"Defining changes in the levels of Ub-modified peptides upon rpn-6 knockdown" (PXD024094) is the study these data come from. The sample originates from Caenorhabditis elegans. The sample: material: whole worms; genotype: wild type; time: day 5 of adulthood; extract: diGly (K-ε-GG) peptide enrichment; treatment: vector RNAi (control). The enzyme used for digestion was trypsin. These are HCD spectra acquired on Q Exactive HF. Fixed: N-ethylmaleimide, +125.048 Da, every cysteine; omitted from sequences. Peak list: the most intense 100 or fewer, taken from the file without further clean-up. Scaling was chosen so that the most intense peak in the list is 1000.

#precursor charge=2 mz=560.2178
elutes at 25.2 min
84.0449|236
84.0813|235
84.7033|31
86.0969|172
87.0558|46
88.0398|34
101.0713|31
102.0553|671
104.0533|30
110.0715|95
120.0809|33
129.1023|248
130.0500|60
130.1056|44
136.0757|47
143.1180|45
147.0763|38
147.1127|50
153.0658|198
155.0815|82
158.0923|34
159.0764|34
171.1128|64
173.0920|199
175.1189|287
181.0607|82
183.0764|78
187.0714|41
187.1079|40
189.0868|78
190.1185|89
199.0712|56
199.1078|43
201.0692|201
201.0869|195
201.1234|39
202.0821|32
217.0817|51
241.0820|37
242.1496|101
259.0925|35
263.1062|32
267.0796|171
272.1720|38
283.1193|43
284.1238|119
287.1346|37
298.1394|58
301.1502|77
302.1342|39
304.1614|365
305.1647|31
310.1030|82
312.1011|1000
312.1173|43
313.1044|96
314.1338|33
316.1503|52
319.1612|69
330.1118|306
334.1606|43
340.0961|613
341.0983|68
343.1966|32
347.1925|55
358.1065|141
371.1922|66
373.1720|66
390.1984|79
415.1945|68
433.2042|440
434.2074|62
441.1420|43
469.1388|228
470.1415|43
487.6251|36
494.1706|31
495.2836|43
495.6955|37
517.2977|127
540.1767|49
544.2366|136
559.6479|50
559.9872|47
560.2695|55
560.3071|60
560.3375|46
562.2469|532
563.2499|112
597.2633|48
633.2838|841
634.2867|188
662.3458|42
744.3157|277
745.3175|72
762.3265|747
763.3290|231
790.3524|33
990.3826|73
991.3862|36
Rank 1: ECEAEEER, probability 0.99
Modifications: only the fixed ones
Chemical formula: C43H66N12O21S
Peptide ends: one end was not made by the enzyme
Fragment ions: immonium E-H2O 84.0449; a(1) 102.0553; y(1)-NH3 158.0923; int. EA-CO 173.0920; y(1) 175.1189; int. EA-H2O 183.0764; int. EA 201.0869; int. EE-H2O 241.0820; int. EE 259.0925; y(2)-NH3 287.1346; y(2) 304.1614; y(2)+i 305.1647; a(2) 330.1118; b(2)-H2O 340.0961; b(2)-H2O+i 341.0983; b(2) 358.1065; y(3)-H2O 415.1945; y(3) 433.2042; y(3)+i 434.2074; b(3)-H2O 469.1388; b(3)-H2O+i 470.1415; y(7)²⁺ 495.6955; b(4)-H2O 540.1767; y(4)-H2O 544.2366; y(4) 562.2469; y(4)+i 563.2499; y(5) 633.2838; y(5)+i 634.2867; y(6)-H2O 744.3157; y(6)-H2O+i 745.3175; y(6) 762.3265; y(6)+i 763.3290; y(7) 990.3826; y(7)+i 991.3862